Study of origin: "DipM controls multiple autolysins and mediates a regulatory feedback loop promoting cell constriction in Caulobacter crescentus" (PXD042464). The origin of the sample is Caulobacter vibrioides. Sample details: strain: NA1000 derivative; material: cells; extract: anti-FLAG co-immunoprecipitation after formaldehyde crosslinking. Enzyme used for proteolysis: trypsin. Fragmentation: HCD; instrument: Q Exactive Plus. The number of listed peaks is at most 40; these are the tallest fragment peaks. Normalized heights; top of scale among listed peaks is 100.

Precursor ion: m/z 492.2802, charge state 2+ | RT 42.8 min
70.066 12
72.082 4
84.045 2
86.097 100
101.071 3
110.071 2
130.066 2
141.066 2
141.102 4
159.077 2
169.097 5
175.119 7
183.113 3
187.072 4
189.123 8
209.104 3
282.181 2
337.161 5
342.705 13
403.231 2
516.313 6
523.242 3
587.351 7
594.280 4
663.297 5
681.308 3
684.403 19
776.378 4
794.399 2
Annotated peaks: 175.119 = y1 +R, 403.231 = y3 +LD, 516.313 = y4 +L, 587.351 = y5 +A, 684.403 = y6 +P, 342.705 = y6++, 187.072 = b2 +AD, 159.077 = a2, 141.102 = PA-CO internal, 169.097 = PA internal, 282.181 = LPA internal, 70.066 = immonium P, 86.097 = immonium L/I
Likeliest peptide: ADLPALLDR (high, 99%)
Mods: none
Elemental formula: C43H74N12O14
Calculated monoisotopic mass: 982.5447 Da
Precursor mass error: +1.1 ppm
Bonds covered: 6 of 8
Protein: 5-methyltetrahydropteroyltriglutamate--homocysteine methyltransferase (metE, Q9AAW1)
Organism: Caulobacter vibrioides
Neutral mass: 982.546 Da
Order taken from the database: A1-D2, L7-D8
Looks chimeric with: AHQWASLLG/2 at m/z 491.76, with 189.123 = y2, 209.104 = b2, 337.161 = b3, 523.242 = b4, 594.280 = b5, 681.308 = b6, 794.399 = b7